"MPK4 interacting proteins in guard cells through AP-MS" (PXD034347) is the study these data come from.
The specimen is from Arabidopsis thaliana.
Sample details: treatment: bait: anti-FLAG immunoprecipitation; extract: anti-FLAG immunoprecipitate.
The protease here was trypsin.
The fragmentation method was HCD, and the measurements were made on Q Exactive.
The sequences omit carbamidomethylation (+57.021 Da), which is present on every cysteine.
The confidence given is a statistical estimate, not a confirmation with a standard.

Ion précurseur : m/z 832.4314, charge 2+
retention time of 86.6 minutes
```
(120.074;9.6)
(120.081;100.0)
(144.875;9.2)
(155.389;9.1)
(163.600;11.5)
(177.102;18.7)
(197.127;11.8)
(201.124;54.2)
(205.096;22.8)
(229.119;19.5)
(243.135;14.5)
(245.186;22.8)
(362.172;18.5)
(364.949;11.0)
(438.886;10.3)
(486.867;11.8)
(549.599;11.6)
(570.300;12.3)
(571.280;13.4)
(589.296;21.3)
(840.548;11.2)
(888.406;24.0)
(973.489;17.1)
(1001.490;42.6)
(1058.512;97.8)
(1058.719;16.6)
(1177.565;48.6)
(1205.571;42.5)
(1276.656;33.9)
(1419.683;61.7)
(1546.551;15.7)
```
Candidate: LEGDRESTLGFVDLL [99%]
Modifications: none | Chemical formula: C73H118N18O26 | Monoisotopic mass: 1662.8465 Da | Precursor error: +1.1 ppm | Protein: Ribulose bisphosphate carboxylase large chain (rbcL, O03042) | Residues: 335-349 | Measured neutral mass: 1662.848 Da | Cleavage: one end was not made by the enzyme
Fragment assignments:
120.081,immonium F
1058.512,b10
1419.683,b13
201.124,int(DL-28)
1001.490,b9
1205.571,b11
888.406,b8
205.096,int(GF)
245.186,y2
229.119,int(DL)
177.102,int(GF-28)
362.172,int(FVD)
973.489,a9
243.135,b2
571.280,b5